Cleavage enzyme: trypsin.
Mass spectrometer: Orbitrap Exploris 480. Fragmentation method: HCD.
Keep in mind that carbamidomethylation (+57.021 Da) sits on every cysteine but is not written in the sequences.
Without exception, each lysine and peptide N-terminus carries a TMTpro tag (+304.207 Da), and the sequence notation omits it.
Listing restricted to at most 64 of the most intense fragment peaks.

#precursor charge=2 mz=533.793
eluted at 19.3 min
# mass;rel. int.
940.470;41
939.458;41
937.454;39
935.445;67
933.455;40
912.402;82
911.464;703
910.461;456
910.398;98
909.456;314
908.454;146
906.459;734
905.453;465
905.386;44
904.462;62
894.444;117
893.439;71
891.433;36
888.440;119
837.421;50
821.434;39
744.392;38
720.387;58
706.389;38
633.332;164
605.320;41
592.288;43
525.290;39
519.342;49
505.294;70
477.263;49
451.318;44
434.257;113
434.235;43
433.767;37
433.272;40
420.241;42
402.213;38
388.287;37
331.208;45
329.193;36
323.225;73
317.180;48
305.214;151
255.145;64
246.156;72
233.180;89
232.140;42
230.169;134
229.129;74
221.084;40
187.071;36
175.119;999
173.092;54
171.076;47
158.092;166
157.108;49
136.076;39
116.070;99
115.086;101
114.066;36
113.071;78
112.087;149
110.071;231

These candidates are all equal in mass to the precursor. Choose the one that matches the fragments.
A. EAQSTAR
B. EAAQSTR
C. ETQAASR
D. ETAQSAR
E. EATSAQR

A, namely EAQSTAR.

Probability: 95%
Marked peaks: {"imm R-NH3": 112.09, "y(1)-H2O": 157.11, "y(1)-NH3": 158.09, "y(1)": 175.12, "y(2)-NH3": 229.13, "y(2)": 246.16, "tag ion": 305.21, "y(3)-H2O": 329.19, "y(4)": 434.24, "b(1)": 434.26, "b(2)": 505.29, "y(6)": 633.33, "b(4)": 720.39, "b(5)": 821.43}